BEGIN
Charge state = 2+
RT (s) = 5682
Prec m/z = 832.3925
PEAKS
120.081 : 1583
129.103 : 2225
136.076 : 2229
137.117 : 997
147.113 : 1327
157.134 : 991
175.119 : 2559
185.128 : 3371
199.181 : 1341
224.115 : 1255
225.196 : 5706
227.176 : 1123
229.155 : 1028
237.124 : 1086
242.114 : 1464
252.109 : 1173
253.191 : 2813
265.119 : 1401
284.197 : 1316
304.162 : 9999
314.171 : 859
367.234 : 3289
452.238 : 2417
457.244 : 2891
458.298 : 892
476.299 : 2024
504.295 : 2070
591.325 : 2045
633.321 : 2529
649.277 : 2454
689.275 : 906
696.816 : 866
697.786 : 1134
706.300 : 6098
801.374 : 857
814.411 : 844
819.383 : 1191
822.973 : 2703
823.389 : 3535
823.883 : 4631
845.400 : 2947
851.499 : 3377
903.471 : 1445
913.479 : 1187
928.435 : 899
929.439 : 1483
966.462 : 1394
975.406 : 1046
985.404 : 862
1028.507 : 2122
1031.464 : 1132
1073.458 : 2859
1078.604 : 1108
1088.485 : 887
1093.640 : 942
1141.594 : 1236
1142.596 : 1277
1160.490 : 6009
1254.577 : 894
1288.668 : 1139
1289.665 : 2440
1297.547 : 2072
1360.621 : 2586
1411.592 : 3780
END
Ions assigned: y1 +R 175.119, y2 +E 304.162, y5 +TID 633.321, y7 +PD 845.400, y8 +C(nem) 1073.458, y9 +S 1160.490, y10 +H 1297.547, y10^2 649.277, y11 +N 1411.592, y11^2 706.300, b2 +(+26)-II 253.191, b3 +N 367.234, b4 +H 504.295, b5 +S 591.325, b6 +C(nem) 819.383, b8 +PD 1031.464, b11 +TID 1360.621, y11-NH3^2 697.786, b6-H2O 801.374, a2 225.196, a4 476.299, precursor-H2O^2 823.389, precursor-NH3^2 823.883, internal NH-CO 224.115, internal NH 252.109
Leading candidate: (+26)-IINHSC(nem)PDTIDER (75%)

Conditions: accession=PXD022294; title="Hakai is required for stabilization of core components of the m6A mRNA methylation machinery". The sample is from Drosophila melanogaster. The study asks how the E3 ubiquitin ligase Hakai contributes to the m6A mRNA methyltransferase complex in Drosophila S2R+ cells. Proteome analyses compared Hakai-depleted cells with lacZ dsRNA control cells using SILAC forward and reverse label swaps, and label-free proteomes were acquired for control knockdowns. Sample conditions: strain: S2R+; material: cells; silac mix: Hakai knockdown (heavy) vs lacZ control knockdown (light), forward. The digest was prepared with trypsin. The spectra come from Q Exactive Plus, and fragmentation was by HCD.